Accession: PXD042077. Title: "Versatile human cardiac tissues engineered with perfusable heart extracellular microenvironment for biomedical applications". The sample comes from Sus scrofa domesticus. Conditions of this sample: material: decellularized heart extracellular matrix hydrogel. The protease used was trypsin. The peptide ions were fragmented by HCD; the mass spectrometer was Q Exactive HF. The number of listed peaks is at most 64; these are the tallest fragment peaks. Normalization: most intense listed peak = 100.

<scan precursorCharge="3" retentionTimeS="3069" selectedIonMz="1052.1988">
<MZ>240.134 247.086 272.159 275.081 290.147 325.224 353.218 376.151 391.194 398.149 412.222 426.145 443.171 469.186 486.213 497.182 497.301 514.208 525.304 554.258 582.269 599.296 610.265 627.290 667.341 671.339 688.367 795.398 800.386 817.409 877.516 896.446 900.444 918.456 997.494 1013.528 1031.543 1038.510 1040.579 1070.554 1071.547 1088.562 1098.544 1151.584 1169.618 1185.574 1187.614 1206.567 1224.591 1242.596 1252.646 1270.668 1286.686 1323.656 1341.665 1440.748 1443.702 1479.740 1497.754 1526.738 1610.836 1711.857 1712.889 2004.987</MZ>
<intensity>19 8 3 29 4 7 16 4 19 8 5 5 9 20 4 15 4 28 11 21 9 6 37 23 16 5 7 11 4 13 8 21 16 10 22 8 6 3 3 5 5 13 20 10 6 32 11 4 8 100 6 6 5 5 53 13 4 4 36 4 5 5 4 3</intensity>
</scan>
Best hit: (cam)-GC(cam)PAALPLSNLYETLGVVGSTTTQLYTDR
P(correct): 0.80
Runners-up: none of these, 0.20
Annotated peaks: 290.147: y2; 391.194: y3; 554.258: y4; 667.341: y5; 795.398: y6; 896.446: y7; 997.494: y8; 1098.544: y9; 1185.574: y10; 1242.596: y11; 1341.665: y12; 671.339: y12++; 1497.754: y14; 1610.836: y15; 275.081: b2; 443.171: b4; 514.208: b5; 627.290: b6; 1038.510: b10; 1151.584: b11; 1443.702: b13; 1224.591: y11-H2O; 1323.656: y12-H2O; 1479.740: y14-H2O; 1526.738: b14-H2O; 247.086: a2; 486.213: a5; 599.296: a6; 240.134: int. PAA; 272.159: int. TLG; 353.218: int. PAAL; 412.222: int. PLSN; 525.304: int. PLSNL; 688.367: int. PLSNLY